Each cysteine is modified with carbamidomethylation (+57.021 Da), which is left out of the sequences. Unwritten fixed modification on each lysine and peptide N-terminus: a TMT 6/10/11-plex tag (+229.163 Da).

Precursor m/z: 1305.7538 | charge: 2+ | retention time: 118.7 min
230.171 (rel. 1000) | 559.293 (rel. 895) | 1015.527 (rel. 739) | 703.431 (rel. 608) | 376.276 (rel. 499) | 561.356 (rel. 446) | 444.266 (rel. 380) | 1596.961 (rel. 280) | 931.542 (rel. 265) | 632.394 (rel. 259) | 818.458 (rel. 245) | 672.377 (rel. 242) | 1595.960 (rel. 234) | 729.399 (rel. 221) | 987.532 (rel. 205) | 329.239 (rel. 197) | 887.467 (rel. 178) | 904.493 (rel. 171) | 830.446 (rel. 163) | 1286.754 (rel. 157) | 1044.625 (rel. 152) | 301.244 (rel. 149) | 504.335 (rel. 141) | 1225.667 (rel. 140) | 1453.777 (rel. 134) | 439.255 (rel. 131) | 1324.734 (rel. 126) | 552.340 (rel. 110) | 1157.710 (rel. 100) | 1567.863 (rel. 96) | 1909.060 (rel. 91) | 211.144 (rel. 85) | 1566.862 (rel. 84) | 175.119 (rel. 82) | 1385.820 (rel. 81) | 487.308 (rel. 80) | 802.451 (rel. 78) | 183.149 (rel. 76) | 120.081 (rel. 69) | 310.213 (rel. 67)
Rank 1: VDDLGTGQPLVELILDAAGQK (0.45) / VDDLGTGQPLVELIIDAAGQK (0.45)
Neutral mass: 2609.493 Da
Marked peaks (first sequence):
y1	376.276
y2	504.335
y3	561.356
y4	632.394
y5	703.431
y6	818.458
y7	931.542
y8	1044.625
y9	1157.710
y10	1286.754
y11	1385.820
y13	1595.960
b1	329.239
b2	444.266
b3	559.293
b4	672.377
b5	729.399
b6	830.446
b7	887.467
b8	1015.527
b10	1225.667
b11	1324.734
b12	1453.777
b13	1566.862
y2-NH3	487.308
a1	301.244
a6	802.451
a8	987.532
int PL-CO	183.149
int PL	211.144
int PLV	310.213
int PLVE	439.255
int PLVEL	552.340
intact tag	230.171
b13 isotope	1567.863
y13 isotope	1596.961

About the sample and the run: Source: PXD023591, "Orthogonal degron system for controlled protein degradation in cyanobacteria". The material is from Synechococcus elongatus PCC 7942 = FACHB-805. The sample: strain: PCC 7942; method: TMT labelling, nanoLC-MS/MS Q Exactive HF-X, HCD DDA; mixed conditions: uninduced, 2 h induced, 4 h induced degron system (3 replicates each). Proteolytic enzyme: trypsin.